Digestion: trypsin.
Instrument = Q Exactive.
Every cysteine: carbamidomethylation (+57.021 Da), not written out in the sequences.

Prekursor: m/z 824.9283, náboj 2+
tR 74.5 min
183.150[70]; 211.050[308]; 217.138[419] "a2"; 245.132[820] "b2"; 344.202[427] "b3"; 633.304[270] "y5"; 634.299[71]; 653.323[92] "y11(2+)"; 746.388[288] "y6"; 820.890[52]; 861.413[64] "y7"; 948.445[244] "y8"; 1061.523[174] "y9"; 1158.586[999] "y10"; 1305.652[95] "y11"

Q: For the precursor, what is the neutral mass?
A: Multiplying (m/z − 1.00728) by 2 gives a neutral mass of 1647.842 Da.

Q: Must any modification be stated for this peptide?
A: Modifications to report: none.

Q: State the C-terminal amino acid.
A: R = arginine.

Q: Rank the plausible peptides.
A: MLVFPLSDIPEMTR
Match probability: 0.99
Other contenders: nothing close

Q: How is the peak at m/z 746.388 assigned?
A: Identity of m/z 746.388: y6 - the last 6 residues (IPEMTR), charge 1+.